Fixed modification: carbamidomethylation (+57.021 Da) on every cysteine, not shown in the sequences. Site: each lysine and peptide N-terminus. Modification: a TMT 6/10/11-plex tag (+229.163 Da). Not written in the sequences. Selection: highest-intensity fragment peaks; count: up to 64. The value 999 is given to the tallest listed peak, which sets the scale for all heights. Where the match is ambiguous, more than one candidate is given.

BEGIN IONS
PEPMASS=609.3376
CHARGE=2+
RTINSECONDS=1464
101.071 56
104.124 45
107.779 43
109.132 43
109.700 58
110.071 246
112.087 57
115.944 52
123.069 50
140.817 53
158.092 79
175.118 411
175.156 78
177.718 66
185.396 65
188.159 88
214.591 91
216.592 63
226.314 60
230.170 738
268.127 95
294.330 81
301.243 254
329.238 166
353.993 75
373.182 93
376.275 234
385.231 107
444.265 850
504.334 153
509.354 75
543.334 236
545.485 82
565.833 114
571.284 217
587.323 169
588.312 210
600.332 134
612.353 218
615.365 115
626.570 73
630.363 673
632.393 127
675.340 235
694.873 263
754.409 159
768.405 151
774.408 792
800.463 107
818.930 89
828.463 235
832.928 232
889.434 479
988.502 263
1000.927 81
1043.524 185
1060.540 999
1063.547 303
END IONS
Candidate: VDVSPTSQR
Match confidence: confident, 99%
Modifications: only the fixed ones
Elemental formula: C48[13C]4H89N14[15N]O18
Theoretical neutral mass: 1216.6615 Da
Share of listed intensity explained: 53%
Protein match: Aconitate hydratase, mitochondrial (ACO2, A0ABI8ADN6)
Position in protein: 563-571
Protein's organism: Felis catus
Precursor neutral mass: 1216.661 Da
Identified fragments: 444.265: b2+, 774.408: y7+, 230.170: whole tag, 630.363: b4+, 889.434: y8+, 175.118: y1+, 301.243: a1+, 543.334: b3+, 675.340: y6+, 828.463: b6+, 612.353: b4-H2O+, 571.284: y5-NH3+, 588.312: y5+, 329.238: b1+, 600.332: precursor-H2O++, 373.182: y3-NH3+, 158.092: y1-NH3+, 112.087: immonium R-NH3, 101.071: immonium Q

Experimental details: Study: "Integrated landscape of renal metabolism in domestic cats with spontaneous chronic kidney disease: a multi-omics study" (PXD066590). The sample under study is from Felis catus. Experimental condition: material: kidney medulla. Proteins were cut into peptides with trypsin. The experiment used Orbitrap Fusion Lumos as its mass spectrometer.